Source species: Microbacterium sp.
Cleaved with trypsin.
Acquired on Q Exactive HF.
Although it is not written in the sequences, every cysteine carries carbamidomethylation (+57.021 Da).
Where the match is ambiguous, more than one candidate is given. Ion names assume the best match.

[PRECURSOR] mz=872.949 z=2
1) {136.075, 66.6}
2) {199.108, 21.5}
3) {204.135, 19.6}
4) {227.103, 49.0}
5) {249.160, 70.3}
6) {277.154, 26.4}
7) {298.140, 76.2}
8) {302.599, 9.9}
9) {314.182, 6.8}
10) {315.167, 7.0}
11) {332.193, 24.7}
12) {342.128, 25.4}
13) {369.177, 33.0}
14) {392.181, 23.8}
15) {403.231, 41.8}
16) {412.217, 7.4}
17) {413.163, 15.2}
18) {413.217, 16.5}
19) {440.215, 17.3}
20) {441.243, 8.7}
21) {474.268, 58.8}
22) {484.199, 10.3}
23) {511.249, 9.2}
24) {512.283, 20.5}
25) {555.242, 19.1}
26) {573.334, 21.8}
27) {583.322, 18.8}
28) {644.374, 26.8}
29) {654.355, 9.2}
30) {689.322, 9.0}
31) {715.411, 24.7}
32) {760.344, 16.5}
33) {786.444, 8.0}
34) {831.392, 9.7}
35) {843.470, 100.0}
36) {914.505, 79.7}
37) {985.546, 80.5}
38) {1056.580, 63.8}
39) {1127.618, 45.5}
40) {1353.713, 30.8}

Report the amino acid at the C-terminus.
Lysine, K.

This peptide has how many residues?
19 amino acid residues.

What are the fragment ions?
204.135 y2 +GK, 332.193 y3 +Q, 403.231 y4 +A, 474.268 y5 +A, 573.334 y6 +V, 644.374 y7 +A, 715.411 y8 +A, 786.444 y9 +A, 843.470 y10 +G, 914.505 y11 +A, 985.546 y12 +A, 1056.580 y13 +A, 1127.618 y14 +A, 1353.713 y16 +PE, 277.154 b2 +YL, 392.181 b3 +D, 760.344 b7, 831.392 b8 +A, 314.182 y3-18, 315.167 y3-17, 249.160 a2, 199.108 internal PE-28, 227.103 internal PE, 298.140 internal PEA, 342.128 internal DPE, 369.177 internal PEAA, 440.215 internal PEAAA, 511.249 internal PEAAAA, 136.075 immonium Y

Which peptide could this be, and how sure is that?
1) YLDPEAAAAGAAAVAAQGK, confident

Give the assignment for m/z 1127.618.
Assignment for m/z 1127.618: y14, i.e. the last 14 residues (AAAAGAAAVAAQGK), charge 1+.

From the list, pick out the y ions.
y2, y3, y4, y5, y6, y7, y8, y9, y10, y11, y12, y13, y14 and y16.

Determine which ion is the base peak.
The peak at m/z 843.470 comes from y10, that is, the last 10 residues (GAAAVAAQGK), charge 1+.

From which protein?
2,3-bisphosphoglycerate-dependent phosphoglycerate mutase (gpm, A0A4Y4B4A3, Microbacterium maritypicum), residues 230 to 248; it is shared, with other genes numbering 2.